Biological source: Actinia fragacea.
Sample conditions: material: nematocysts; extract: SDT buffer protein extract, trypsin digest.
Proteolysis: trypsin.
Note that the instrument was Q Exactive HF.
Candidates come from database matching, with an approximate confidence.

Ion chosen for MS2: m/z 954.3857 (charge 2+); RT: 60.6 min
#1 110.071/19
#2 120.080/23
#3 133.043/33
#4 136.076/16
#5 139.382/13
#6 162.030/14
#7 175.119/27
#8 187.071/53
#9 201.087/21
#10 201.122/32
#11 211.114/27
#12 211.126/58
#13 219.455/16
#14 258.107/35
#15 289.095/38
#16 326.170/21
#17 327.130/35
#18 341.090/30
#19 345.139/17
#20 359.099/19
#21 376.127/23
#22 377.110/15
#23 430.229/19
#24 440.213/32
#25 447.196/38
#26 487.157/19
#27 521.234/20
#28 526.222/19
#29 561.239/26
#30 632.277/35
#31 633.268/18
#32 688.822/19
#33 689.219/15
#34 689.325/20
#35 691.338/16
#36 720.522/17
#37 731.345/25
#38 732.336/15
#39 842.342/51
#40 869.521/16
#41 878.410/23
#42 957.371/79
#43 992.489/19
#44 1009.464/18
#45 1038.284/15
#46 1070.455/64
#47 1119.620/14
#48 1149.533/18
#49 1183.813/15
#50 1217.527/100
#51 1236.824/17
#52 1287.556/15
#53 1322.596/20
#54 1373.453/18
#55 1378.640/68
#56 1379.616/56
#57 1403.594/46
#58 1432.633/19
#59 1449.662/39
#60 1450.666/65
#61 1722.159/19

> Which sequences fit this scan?
ESC[Carbamidomethyl]QWFLDNYETC[Carbamidomethyl]R
Posterior probability: 99%

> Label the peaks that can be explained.
120.080 F immonium
133.043 C(cam) immonium
136.076 Y immonium
175.119 y1+
359.099 b3-H2O+
376.127 SC[Carbamidomethyl]Q internal
377.110 b3+
487.157 b4-H2O+
842.342 y6+
957.371 y7+
1070.455 y8+
1217.527 y9+
1403.594 y10+
Another precursor seems to contribute: GEASLAGDQSLFVANHQY (2+, m/z 953.95): b2+ 187.071, b3+ 258.107, b4+ 345.139, y3+ 447.196, y4+ 561.239, y5+ 632.277, y6+ 731.345, y7+ 878.410, y12+ 1378.640